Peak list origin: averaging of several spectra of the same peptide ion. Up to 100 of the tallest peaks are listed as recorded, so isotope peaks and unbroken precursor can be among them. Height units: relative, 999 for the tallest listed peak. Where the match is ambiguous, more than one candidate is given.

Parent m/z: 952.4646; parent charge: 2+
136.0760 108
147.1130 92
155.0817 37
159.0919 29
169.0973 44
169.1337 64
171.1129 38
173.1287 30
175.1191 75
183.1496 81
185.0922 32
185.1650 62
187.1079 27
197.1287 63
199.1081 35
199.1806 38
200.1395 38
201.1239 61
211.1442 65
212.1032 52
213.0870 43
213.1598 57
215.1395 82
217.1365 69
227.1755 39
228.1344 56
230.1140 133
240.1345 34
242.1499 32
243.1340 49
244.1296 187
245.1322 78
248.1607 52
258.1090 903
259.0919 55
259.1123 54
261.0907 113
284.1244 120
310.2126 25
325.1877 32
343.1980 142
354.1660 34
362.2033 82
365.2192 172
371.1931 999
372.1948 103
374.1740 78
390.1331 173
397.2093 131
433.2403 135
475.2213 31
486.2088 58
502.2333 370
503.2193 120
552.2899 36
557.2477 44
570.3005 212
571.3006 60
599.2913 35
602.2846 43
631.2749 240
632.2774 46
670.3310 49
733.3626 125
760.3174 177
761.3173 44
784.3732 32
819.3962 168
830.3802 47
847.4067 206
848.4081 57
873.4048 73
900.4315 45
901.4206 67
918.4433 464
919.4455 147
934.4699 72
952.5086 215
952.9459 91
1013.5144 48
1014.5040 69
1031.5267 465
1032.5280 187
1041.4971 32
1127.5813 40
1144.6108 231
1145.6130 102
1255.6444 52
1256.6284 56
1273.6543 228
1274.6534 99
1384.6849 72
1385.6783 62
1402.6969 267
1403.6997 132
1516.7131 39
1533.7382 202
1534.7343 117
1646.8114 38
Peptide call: (+43.01)-DVLMEEIIANYHANTK (99%)
Modified residues: carbamylation on the N-terminus | Share of listed intensity explained: 78% | Stretches of unproven order: D1-V2
Assigned peaks:
371.19 b3
258.11 b2
1031.53 y9
918.44 y8
502.23 b4
1402.70 y12
631.27 b5
1144.61 y10
1273.65 y11
570.30 y5
847.41 y7
1533.74 y13
1032.53 y9 M+1
760.32 b6
390.13 int(MEE)
919.45 y8 M+1
343.20 a3
433.24 y4
230.11 a2
1403.70 y12 M+1
733.36 y6
503.22 int(LMEE)
1534.73 y13 M+1
261.09 int(ME)
136.08 immonium Y
372.19 b3 M+1
1145.61 y10 M+1
1274.65 y11 M+1
147.11 y1
362.20 y3
215.14 int(EI-CO)
374.17 int(LME)
245.13 int(LM)
873.40 b7
1384.68 y12-H2O
217.14 int(LM-CO)
1014.50 y9-NH3
901.42 y8-NH3
185.17 int(VL-CO)
1385.68 y12-H2O M+1
571.30 y5 M+1
486.21 int(ANYH)
848.41 y7 M+1
213.16 int(VL)
1256.63 y11-NH3
259.09 int(EE)
259.11 b2 M+1
248.16 y2
1255.64 y11-H2O
243.13 int(EI)
1013.51 y9-H2O
830.38 y7-NH3
632.28 b5 M+1
900.43 y8-H2O
761.32 b6 M+1
1127.58 y10-NH3
227.18 int(II)
1516.71 y13-NH3
199.18 int(II-CO)
1646.81 y14
552.29 y5-H2O

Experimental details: The biological material was derived from Escherichia coli. Tandem mass spectra were obtained by HCD.